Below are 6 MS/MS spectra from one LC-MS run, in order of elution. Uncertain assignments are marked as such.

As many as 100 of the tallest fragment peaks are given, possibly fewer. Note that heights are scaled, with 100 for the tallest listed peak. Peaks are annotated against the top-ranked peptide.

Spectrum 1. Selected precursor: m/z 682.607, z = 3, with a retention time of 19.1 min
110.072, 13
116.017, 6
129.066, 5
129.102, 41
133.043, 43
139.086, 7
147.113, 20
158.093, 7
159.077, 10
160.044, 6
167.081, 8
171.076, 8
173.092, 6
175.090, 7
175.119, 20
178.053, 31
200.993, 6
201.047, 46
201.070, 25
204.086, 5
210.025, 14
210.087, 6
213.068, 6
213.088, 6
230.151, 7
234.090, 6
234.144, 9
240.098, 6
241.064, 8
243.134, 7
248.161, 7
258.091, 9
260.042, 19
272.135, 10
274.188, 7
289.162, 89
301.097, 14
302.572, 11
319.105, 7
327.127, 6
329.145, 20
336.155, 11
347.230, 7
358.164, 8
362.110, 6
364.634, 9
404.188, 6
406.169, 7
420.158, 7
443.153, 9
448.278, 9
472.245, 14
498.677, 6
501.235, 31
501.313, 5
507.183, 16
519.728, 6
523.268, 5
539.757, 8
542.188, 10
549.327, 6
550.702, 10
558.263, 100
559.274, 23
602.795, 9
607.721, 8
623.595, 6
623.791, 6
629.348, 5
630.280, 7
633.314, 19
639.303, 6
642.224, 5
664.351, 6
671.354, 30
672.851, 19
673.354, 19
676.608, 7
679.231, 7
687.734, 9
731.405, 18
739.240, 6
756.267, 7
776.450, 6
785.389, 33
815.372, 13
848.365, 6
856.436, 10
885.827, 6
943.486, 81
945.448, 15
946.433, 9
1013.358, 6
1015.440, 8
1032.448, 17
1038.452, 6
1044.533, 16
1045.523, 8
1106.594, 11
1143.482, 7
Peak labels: 175.119 is y1 +R | 289.162 is y2 +N | 404.188 is y3 +D | 558.263 is y5 +GP | 671.354 is y6 +L | 785.389 is y7 +N | 1032.448 is y9 +SC[Carbamidomethyl] | 258.091 is b2 +C[Carbamidomethyl]P | 443.153 is b7(2+) | 1013.358 is b8 +Q | 507.183 is b8(2+) | 550.702 is b9(2+) +S | 687.734 is b11(2+) +C[Carbamidomethyl]N | 158.093 is y1-17 | 272.135 is y2-17 | 1143.482 is y10-17 | 542.188 is b9-17(2+) | 679.231 is b11-17(2+) | 133.043 is a1 | 362.110 is int. C[Carbamidomethyl]NS | 110.072 is immonium H
Hits:
- C[Carbamidomethyl]PC[Carbamidomethyl]NSHEQSC[Carbamidomethyl]NLGPDNR at M+1	99%

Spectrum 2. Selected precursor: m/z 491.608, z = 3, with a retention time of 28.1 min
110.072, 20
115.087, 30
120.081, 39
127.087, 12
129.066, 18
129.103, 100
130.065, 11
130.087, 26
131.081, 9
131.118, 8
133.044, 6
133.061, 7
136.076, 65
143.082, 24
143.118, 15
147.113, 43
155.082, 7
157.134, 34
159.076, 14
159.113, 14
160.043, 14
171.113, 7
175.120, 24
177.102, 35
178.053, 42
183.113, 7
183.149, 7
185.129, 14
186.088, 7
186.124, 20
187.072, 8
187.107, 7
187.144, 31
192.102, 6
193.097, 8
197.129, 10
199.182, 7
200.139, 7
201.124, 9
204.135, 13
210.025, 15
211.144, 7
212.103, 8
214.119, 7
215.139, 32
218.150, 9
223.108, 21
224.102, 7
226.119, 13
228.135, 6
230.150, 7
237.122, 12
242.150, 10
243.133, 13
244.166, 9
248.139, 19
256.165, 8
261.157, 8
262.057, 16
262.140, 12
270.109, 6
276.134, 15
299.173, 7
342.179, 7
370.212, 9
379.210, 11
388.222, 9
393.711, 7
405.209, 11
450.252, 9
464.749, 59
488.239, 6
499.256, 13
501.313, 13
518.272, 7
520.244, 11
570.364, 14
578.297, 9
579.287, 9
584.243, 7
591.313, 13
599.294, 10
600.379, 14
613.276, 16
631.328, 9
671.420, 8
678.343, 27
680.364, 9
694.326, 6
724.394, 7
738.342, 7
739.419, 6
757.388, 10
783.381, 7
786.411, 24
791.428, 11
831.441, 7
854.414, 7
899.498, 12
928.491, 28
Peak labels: 147.113 is y1 +K | 591.313 is y5 | 678.343 is y6 +S | 791.428 is y7 +I | 680.364 is y12(2+) | 242.150 is b2 +LQ | 129.103 is y1-18 | 130.087 is y1-17
Hits:
- LQNVQVISSD[Carbamidomethyl]GKK	30%
- LQNVQVISSDGK[Carbamidomethyl]K	10%
- other	60%
The doubt is over which residue is modified.

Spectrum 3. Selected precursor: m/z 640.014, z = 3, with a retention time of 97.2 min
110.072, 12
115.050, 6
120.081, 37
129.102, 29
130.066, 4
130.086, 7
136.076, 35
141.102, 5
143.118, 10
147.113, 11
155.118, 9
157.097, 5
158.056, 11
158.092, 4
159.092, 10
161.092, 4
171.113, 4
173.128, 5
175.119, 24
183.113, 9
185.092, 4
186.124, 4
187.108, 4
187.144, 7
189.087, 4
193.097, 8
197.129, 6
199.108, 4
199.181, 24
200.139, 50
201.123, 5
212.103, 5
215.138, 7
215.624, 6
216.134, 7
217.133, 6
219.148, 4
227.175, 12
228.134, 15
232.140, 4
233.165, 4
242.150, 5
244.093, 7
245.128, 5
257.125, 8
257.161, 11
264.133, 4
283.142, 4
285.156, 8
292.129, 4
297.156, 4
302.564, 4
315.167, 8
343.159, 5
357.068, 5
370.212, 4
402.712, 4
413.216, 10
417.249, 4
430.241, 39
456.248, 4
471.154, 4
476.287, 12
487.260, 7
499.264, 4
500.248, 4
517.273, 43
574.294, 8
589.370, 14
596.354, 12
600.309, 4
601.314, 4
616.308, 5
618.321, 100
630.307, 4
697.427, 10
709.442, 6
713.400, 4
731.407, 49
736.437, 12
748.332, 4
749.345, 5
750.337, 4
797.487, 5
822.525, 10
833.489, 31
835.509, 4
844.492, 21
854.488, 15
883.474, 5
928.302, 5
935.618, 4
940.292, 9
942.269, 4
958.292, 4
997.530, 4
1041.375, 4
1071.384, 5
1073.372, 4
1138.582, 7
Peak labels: 175.119 is y1 +R | 476.287 is y4 +TVT | 589.370 is y5 +L | 736.437 is y6 +F | 833.489 is y7 +P | 417.249 is y7(2+) | 227.175 is b2 +LI | 883.474 is b7 | 997.530 is b8 +N | 499.264 is b8(2+) | 158.092 is y1-17 | 199.181 is a2 | 110.072 is immonium H | 120.081 is immonium F | 136.076 is immonium Y
Hits:
- LILHYENNSPFLTVTR at M+1	99%

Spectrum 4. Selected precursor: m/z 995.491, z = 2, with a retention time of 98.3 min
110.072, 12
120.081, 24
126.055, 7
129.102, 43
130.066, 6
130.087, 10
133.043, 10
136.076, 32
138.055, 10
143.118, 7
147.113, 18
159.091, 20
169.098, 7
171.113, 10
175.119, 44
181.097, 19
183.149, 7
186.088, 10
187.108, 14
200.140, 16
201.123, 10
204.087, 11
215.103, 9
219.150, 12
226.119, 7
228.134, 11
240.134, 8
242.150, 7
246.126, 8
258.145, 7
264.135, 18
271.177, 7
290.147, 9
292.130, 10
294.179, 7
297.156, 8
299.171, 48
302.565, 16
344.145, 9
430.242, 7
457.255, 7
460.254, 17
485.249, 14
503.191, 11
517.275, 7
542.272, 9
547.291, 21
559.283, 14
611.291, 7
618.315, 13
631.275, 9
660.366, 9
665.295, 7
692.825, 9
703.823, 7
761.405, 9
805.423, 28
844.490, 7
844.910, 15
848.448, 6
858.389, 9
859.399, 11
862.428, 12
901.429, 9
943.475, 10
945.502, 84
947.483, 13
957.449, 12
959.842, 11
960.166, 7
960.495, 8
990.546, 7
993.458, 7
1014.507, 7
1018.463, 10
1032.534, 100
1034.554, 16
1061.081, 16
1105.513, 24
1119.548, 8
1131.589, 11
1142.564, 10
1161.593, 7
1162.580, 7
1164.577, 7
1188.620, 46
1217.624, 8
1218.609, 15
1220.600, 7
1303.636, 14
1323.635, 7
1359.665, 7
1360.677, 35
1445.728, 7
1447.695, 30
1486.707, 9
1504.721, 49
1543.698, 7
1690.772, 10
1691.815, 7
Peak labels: 175.119 is y1 +R | 290.147 is y2 +D | 460.254 is y4 +GL | 547.291 is y5 +S | 660.366 is y6 +L | 761.405 is y7 +T | 848.448 is y8 +S | 945.502 is y9 +P | 1032.534 is y10 +S | 1131.589 is y11 +V | 1188.620 is y12 +G | 1303.636 is y13 +D | 1360.677 is y14 +G | 1447.695 is y15 +S | 1504.721 is y16 +G | 1690.772 is y17 +W | 171.113 is b2 +LG | 299.171 is b3 +Q | 485.249 is b4 +W | 542.272 is b5 +G | 858.389 is b9 | 957.449 is b10 +V | 1014.507 is y10-18 | 1486.707 is y16-18 | 901.429 is y18-17(2+) | 611.291 is b6-18 | 143.118 is a2 | 271.177 is a3 | 457.255 is a4 | 169.098 is int. VS-18 | 186.088 is int. GQ | 187.108 is int. VS | 201.123 is int. LS | 240.134 is int. LSG-18 | 258.145 is int. LSG | 159.091 is immonium W | 859.399 is b9 M+1
Hits:
- LGQWGSGDGVSPSTLSGLDR at M+1	99%

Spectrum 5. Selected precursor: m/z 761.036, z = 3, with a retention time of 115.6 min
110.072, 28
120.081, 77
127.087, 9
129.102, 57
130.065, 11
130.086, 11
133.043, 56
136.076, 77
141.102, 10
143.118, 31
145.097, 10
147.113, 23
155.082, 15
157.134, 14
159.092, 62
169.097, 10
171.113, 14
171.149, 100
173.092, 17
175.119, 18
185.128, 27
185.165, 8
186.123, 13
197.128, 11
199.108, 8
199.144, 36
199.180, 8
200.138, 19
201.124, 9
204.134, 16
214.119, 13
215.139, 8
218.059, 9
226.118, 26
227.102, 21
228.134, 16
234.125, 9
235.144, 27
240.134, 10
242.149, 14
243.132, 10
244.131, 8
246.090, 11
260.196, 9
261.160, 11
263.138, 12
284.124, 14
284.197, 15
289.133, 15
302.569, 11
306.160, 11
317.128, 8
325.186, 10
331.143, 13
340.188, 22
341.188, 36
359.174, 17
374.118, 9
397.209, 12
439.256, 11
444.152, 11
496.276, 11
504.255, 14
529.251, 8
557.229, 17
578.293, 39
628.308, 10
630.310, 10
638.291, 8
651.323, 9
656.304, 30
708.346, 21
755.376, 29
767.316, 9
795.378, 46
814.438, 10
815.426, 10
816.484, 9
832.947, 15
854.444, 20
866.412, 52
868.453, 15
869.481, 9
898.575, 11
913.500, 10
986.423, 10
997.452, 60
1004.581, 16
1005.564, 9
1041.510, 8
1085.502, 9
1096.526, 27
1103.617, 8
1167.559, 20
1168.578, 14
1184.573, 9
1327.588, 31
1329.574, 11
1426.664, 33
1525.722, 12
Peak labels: 147.113 is y1 +K | 204.134 is y2 +G | 341.188 is y3 +H | 504.255 is y4 +Y | 651.323 is y5 +F | 708.346 is y6 +G | 795.378 is y7 +S | 866.412 is y8 +A | 997.452 is y9 +M | 1096.526 is y10 +V | 1167.559 is y11 +A | 1327.588 is y12 +C[Carbamidomethyl] | 1426.664 is y13 +V | 1525.722 is y14 +V | 199.144 is b2 +VV | 359.174 is b3 +C[Carbamidomethyl] | 755.376 is b7 | 854.444 is b8 +V | 1184.573 is b11 +VC[Carbamidomethyl]A | 129.102 is y1-18 | 130.086 is y1-17 | 186.123 is y2-18 | 171.149 is a2 | 127.087 is int. GP-28 | 143.118 is int. AV-28 | 155.082 is int. GP | 171.113 is int. AV | 199.108 is int. PE-28 | 215.139 is int. EL-28 | 218.059 is int. C[Carbamidomethyl]G | 227.102 is int. PE | 243.132 is int. EL | 284.124 is int. GPE | 317.128 is int. VC[Carbamidomethyl]G | 331.143 is int. VC[Carbamidomethyl]A | 340.188 is int. PEL | 397.209 is int. GPEL | 439.256 is int. PELV | 444.152 is int. C[Carbamidomethyl]GPE | 110.072 is immonium H | 120.081 is immonium F | 133.043 is immonium C(cam) | 136.076 is immonium Y
Hits:
- VVC[Carbamidomethyl]GPELVVC[Carbamidomethyl]AVMASGFYHGK at M+1	99%

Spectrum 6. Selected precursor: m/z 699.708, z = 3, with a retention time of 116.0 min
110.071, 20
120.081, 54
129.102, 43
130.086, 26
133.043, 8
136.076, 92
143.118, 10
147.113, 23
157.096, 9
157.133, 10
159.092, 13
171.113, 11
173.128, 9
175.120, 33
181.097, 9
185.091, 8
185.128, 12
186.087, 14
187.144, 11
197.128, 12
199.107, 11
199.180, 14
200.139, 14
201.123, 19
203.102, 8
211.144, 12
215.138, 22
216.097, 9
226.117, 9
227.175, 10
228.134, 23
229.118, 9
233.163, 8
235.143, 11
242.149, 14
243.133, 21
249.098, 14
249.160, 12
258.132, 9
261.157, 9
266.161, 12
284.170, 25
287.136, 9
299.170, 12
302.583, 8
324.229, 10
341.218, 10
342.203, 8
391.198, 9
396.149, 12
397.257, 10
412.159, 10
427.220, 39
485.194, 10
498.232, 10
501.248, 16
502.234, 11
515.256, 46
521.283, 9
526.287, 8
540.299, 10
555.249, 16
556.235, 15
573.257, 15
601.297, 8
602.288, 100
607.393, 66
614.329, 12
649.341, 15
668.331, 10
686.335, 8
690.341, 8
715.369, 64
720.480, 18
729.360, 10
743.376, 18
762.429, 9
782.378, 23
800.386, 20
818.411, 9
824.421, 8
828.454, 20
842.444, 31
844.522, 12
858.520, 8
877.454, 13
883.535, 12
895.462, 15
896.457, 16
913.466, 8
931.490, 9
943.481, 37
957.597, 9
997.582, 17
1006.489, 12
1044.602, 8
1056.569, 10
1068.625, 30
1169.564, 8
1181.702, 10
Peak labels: 175.120 is y1 +R | 515.256 is y4 +PQD | 258.132 is y4(2+) | 602.288 is y5 +S | 715.369 is y6 +I | 828.454 is y7 +L | 943.481 is y8 +D | 1056.569 is y9 +I | 242.149 is b3 +AGI | 501.248 is b5 +C[Carbamidomethyl]V | 614.329 is b6 +L | 743.376 is b7 +E | 842.444 is b8 +V | 498.232 is y4-17 | 824.421 is b8-18 | 342.203 is int. VLE | 427.220 is int. EVPT | 502.234 is int. C[Carbamidomethyl]VLE | 540.299 is int. PTIDL | 133.043 is immonium C(cam)
Hits:
- AGIC[Carbamidomethyl]VLEVPTIDLISPQDR at M+1	99%

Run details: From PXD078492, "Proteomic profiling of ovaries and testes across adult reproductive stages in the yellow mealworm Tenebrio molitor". Sample origin: Tenebrio molitor. Sample details: material: ovary; time: 1 days post-eclosion. The digestion used trypsin. Fragmentation was carried out by HCD, with Q Exactive HF as the instrument.